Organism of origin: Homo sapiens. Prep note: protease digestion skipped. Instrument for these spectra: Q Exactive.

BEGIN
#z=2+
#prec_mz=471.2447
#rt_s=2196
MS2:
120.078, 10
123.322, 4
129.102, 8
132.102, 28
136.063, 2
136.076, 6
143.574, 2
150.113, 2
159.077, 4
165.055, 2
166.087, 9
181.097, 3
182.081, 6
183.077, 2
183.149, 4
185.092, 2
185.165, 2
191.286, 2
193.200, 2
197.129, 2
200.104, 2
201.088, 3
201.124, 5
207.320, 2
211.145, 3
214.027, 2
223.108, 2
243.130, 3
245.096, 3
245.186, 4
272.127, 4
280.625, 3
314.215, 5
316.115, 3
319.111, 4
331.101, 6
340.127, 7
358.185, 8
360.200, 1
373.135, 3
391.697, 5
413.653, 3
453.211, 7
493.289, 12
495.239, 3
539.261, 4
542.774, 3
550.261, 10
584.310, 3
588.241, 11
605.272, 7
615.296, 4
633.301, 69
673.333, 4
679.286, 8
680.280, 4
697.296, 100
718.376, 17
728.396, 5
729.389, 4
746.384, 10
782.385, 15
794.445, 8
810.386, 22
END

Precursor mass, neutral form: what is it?
940.475 Da, i.e. (m/z − 1.00728) × 2.

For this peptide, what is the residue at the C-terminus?
Leucine or isoleucine (L/I).

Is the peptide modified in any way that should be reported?
Yes. Modification(s): oxidation on M1.

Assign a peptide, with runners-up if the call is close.
M[Oxidation]PIHSDIL (confidence 99%)

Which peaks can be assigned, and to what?
132.102: y1, 245.186: y2, 584.310: y5, 794.445: y7, 245.096: b2, 358.185: b3, 495.239: b4, 697.296: b6, 810.386: b7, 181.097: b2-CH4SO, 633.301: b6-CH4SO, 679.286: b6-H2O, 746.384: b7-CH4SO, 782.385: a7, 340.127: int. HSD, 453.211: int. IHSD, 550.261: int. PIHSD